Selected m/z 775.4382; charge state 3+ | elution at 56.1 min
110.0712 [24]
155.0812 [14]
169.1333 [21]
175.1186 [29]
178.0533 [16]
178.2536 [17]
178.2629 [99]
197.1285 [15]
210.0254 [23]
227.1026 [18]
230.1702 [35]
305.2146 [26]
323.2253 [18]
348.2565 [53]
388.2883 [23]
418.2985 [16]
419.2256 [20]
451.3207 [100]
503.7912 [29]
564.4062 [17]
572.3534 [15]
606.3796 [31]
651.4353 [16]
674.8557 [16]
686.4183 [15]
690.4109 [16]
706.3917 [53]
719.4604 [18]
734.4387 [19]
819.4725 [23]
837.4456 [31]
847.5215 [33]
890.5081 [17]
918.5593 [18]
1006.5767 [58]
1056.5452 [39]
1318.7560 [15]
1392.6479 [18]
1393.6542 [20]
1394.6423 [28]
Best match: [TMTpro]-ISTLQANSQAPEESIK[TMTpro]
Estimated confidence: 0.99
Mods: a TMTpro tag on the N-terminus and a TMTpro tag on K16
Elemental formula: C88[13C]14H172N22[15N]4O34
Monoisotopic mass: 2323.2880 Da
Precursor error: +2.0 ppm
Matched intensity: 33%
Bonds covered: 9 of 15
Observed mass: 2323.293 Da
Annotation: 305.21 is tag ion; 418.30 is b1; 451.32 is y1; 503.79 is y6²⁺; 564.41 is y2; 606.38 is b3; 651.44 is y3; 719.46 is b4; 847.52 is b5; 918.56 is b6; 1006.58 is y6

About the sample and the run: The sample was sourced from Mus musculus. Sample details: material: heart. Digestion enzyme: trypsin. Measured on Orbitrap Fusion Lumos (HCD).